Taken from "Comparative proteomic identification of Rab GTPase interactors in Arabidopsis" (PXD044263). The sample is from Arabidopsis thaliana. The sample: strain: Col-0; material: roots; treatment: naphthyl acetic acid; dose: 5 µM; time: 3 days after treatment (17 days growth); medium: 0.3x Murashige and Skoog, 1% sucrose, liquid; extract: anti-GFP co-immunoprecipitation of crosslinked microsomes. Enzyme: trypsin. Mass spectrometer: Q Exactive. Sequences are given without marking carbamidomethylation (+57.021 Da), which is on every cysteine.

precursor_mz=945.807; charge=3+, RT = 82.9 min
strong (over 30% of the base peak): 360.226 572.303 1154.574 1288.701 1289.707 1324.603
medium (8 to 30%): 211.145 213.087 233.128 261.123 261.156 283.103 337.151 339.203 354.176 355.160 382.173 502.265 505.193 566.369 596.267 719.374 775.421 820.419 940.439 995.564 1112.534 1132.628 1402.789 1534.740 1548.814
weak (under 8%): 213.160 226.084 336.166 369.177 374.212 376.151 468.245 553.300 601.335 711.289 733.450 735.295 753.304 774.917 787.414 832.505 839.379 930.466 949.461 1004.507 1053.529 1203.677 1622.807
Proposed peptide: YPLQVDVDGKVSPLPDYETFPDVGGK (confidence 99%)
Modified residues: none
Molecular formula: C130H195N29O42
Calculated monoisotopic mass: 2834.4014 Da
Intensity explained: 46%
Bonds covered: 14 of 25
Measured neutral mass: 2834.399 Da
Matched peaks: a2 at 233.128 | b2 at 261.123 | y3 at 261.156 | int PLQ at 339.203 | y4 at 360.226 | int PDVG at 369.177 | b3 at 374.212 | int PDY at 376.151 | b4 at 502.265 | int PDYE at 505.193 | int PLQVD at 553.300 | y6 at 572.303 | b5 at 601.335 | y7 at 719.374 | int PDYETF at 753.304 | y8 at 820.419 | b8 at 930.466 | y9 at 949.461 | y10 at 1112.534 | y12 at 1324.603 | y14 at 1534.740